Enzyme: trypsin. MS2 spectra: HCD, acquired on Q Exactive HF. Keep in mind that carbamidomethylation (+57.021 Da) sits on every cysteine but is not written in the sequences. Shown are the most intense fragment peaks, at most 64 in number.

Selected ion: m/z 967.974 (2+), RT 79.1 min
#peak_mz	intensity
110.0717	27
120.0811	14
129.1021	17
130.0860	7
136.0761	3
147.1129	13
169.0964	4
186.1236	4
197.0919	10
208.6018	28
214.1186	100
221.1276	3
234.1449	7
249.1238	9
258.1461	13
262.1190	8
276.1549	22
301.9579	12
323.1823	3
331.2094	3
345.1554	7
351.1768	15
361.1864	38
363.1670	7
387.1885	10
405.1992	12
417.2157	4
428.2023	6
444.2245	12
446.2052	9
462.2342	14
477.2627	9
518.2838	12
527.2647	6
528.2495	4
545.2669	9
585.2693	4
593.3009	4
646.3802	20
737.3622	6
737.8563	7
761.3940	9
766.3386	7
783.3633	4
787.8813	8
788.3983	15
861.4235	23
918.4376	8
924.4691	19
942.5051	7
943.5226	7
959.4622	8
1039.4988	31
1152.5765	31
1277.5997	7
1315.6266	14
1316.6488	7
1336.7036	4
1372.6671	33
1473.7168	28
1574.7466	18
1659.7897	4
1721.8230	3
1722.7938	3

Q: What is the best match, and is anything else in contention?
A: VNFTTGYIDYDKLEEK
Certainty: high, 99%

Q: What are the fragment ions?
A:
| m/z | ion |
|---|---|
| 120.0811 | imm(F) |
| 129.1021 | y1-18 |
| 130.0860 | y1-17 |
| 136.0761 | imm(Y) |
| 147.1129 | y1 |
| 186.1236 | a2 |
| 197.0919 | b2-17 |
| 214.1186 | b2 |
| 221.1276 | internal-FT-28 |
| 249.1238 | internal-FT |
| 258.1461 | y2-18 |
| 262.1190 | internal-NF |
| 276.1549 | y2 |
| 345.1554 | internal-NFT-18 |
| 361.1864 | b3 |
| 363.1670 | internal-NFT |
| 387.1885 | y3-18 |
| 405.1992 | y3 |
| 444.2245 | b4-18 |
| 462.2342 | b4 |
| 518.2838 | y4 |
| 545.2669 | b5-18 |
| 646.3802 | y5 |
| 737.3622 | y12^2 |
| 761.3940 | y6 |
| 766.3386 | b7-17 |
| 783.3633 | b7 |
| 787.8813 | y13^2 |
| 861.4235 | y14^2 |
| 918.4376 | y15^2 |
| 924.4691 | y7 |
| 959.4622 | parent-17^2 |
| 1039.4988 | y8 |
| 1152.5765 | y9 |
| 1315.6266 | y10 |
| 1372.6671 | y11 |
| 1473.7168 | y12 |
| 1574.7466 | y13 |
| 1659.7897 | b14 |
| 1721.8230 | y14 |

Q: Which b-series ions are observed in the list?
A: b2, b3, b4, b7 and b14.

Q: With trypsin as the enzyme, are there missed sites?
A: No cut occurred after K12, so the count is 1.

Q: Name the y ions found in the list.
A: y1, y2, y3, y4, y5, y6, y7, y8, y9, y10, y11, y12, y13, y14 and y15.

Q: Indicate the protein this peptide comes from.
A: Serine hydroxymethyltransferase 4 (SHM4, O23254), residues 161 to 176; it is shared, with other genes numbering 2.